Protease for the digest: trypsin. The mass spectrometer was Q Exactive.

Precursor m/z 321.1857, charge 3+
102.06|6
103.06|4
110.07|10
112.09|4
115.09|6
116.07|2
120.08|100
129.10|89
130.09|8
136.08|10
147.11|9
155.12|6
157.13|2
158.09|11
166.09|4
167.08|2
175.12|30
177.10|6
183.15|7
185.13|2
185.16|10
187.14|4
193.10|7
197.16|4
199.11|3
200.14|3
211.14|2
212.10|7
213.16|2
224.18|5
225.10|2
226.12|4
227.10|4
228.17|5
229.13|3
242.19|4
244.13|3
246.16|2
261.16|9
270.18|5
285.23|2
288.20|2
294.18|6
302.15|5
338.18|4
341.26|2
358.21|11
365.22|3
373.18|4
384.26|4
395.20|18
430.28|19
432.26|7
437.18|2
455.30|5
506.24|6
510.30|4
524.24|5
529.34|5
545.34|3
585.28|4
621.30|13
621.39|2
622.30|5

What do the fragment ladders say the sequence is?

Taking the precursor at m/z 321.1857 with its charge of 3+, we get a neutral mass of 960.535 Da.

y ladder (C-terminus first), start = water + proton (19.018):
y1 175.12: +156.10 = R
y2 338.18: +163.06 = Y
y3 395.20: +57.02 = G
y4 524.24: +129.04 = E
y5 621.30: +97.06 = P
Beyond the last y ion, up to the whole peptide (MH+): 340.24 = a stretch that the mass alone does not identify

b series, read from the N-terminus, beginning at a proton (1.007):
b2 228.17: +227.16 = maybe K + V; order not shown
b3 341.26: +113.09 = L/I

Partial sequence: [gap 227.16]LPEGYR. L stands for leucine or isoleucine, which have the same mass.

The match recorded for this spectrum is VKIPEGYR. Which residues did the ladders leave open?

The gap of 227.16 is VK, calculated 227.163.
Whole peptide: calculated 960.539 Da, measured 960.535.

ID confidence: 99%
Labelled peaks: 102.06: imm. E; 112.09: imm. R-NH3; 136.08: imm. Y; 158.09: y1-NH3; 175.12: y1; 211.14: b2-NH3; 228.17: b2; 302.15: y5-H2O(2+); 338.18: y2; 341.26: b3; 395.20: y3; 506.24: y4-H2O; 524.24: y4; 621.30: y5